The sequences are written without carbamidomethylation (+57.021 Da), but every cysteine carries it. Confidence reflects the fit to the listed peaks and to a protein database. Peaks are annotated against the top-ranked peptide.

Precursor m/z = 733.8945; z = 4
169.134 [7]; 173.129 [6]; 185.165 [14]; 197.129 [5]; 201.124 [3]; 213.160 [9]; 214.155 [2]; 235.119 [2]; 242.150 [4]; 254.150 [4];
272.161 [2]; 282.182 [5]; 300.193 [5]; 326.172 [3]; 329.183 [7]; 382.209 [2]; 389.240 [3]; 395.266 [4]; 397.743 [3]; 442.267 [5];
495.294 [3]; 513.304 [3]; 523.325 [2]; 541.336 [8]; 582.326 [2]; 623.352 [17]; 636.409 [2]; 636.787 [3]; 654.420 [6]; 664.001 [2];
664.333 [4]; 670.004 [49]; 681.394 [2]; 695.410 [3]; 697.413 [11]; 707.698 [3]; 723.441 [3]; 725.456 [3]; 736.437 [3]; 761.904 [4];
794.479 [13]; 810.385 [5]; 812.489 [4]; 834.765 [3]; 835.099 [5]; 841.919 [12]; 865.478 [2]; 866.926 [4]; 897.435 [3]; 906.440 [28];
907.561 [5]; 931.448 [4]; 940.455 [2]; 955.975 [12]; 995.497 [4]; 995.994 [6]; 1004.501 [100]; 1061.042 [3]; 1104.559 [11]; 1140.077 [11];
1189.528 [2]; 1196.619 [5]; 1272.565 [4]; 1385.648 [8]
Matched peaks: 1004.501 y17 2+, 670.004 y17 3+, 906.440 y15 2+, 623.352 y5, 185.165 a2, 794.479 b8-H2O, 955.975 y16 2+, 841.919 y14 2+, 1140.077 y20 2+, 1104.559 y19 2+, 213.160 b2, 541.336 b5, 169.134 internal PV-CO, 329.183 internal SLQ, 654.420 b6, 995.994 y17-NH3 2+, 173.129 internal LS-CO, 300.193 b3, 197.129 internal PV, 907.561 b9-H2O, 1196.619 y21 2+, 442.267 internal LSLQ, 282.182 b3-H2O, 812.489 b8, 242.150 internal LQ, 254.150 internal IAS-H2O, 395.266 b4-H2O, 995.497 y17-H2O 2+, 761.904 y13 2+, 736.437 y6, 1061.042 y18 2+, 201.124 internal LS, 326.172 internal PVE, 725.456 b7, 389.240 y3, 897.435 y15-H2O 2+, 707.698 y18 3+, 865.478 y7, 523.325 b5-H2O, 235.119 internal PH, 214.155 internal LQ-CO, 636.409 b6-H2O, 272.161 internal IAS
First choice: VLSLQIASIPVECSQRSAQELPHIEK, confident, 99%
Mods: only the fixed ones | Chemical formula: C127H214N36O41S | Share of listed intensity explained: 84% | Neutral mass: 2931.549 Da

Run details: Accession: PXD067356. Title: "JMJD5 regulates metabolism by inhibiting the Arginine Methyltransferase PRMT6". Species in the dataset: Homo sapiens and Mus musculus. The study asks how the dioxygenase JMJD5 acts on its targets and identifies arginine hydroxylation of ISY1, which then inhibits PRMT6. These runs analyse ISY1 in the presence of wild-type or catalytically dead JMJD5, in triplicate, presumably to detect the JMJD5-dependent hydroxylation. The sample: genotype: JMJD5 wild type. The sample was digested using trypsin. Spectra from Orbitrap Fusion Lumos, fragmentation method HCD.